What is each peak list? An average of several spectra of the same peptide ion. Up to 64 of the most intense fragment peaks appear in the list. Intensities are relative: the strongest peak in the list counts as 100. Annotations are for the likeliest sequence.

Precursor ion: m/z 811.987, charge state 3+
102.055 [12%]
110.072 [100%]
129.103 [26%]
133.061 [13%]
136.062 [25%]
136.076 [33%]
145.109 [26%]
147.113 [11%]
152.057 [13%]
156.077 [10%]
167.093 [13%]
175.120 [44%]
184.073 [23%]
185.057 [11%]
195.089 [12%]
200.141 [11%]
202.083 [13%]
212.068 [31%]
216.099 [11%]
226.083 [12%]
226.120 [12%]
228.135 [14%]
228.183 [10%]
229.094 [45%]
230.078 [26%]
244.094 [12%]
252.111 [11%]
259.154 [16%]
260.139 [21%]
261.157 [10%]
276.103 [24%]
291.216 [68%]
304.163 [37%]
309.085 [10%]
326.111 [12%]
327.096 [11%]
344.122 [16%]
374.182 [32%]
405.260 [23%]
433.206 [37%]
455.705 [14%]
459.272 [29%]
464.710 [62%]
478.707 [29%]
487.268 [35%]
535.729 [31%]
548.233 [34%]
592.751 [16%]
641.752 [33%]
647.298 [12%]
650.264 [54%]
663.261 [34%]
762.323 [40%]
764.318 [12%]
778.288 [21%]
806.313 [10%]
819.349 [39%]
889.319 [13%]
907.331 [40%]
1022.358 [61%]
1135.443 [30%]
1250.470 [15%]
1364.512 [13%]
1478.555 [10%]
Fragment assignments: 175.120 y1; 304.163 y2; 433.206 y3; 548.233 y4; 663.261 y5; 778.288 y6; 907.331 y7; 1022.358 y8; 1135.443 y9; 1250.470 y10; 1364.512 y11; 1478.555 y12; 260.139 b1; 374.182 b2; 487.268 b3; 647.298 b4; 762.323 b5; 819.349 b6; 478.707 b7(2+); 535.729 b8(2+); 592.751 b9(2+); 650.264 b10(2+); 764.318 b12(2+); 889.319 y7-H2O; 641.752 b10-NH3(2+); 459.272 a3; 806.313 precursor-NH3(3+); 167.093 int GH-CO; 195.089 int GH; 200.141 int NI-CO; 202.083 int ND-CO; 228.135 int NI; 229.094 int NN; 230.078 int ND; 252.111 int HN; 344.122 int NND; 102.055 immonium E; 110.072 immonium H; 145.109 tag ion
Match: [+144.1021]-DNIC[+57.0215]DGHNNDIDEDDDEER
Est. probability: 99%
Modified residues: an iTRAQ 4-plex tag on the N-terminus and carbamidomethylation on C4 | Chemical formula: C90[13C]3H140N29[15N]O45S

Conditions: The sample was prepared from Plasmodium falciparum. The method of fragmentation was HCD.